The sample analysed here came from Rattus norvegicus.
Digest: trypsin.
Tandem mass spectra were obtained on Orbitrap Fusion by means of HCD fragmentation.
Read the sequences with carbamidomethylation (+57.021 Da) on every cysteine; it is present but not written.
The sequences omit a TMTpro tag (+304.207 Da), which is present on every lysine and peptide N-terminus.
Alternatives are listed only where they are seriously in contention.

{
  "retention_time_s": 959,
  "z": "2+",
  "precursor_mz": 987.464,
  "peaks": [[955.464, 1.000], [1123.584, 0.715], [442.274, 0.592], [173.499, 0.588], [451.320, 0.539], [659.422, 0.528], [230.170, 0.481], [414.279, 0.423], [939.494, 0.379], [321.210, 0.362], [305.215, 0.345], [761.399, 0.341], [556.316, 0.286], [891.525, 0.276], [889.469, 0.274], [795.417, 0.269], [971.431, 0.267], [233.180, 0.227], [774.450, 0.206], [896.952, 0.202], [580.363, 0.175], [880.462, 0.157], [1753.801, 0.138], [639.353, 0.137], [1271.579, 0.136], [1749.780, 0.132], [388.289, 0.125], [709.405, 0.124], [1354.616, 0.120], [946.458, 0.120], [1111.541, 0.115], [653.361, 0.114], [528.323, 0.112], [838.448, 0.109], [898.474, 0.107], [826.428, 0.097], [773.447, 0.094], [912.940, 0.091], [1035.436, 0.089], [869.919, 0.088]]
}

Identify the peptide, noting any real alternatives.
HNM[Oxidation]CGDTEEEK (confidence 99%)

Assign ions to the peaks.
305.22	intact tag
414.28	a1
442.27	b1
451.32	y1
528.32	a2
556.32	b2
580.36	y2
639.35	b3-CH4SO
709.41	y3
838.45	y4
939.49	y5
955.46	precursor-CH4SO^2
971.43	b6-CH4SO
1035.44	b6
1111.54	y7
1271.58	y8
1354.62	y9-CH4SO

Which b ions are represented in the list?
b1, b2 and b6.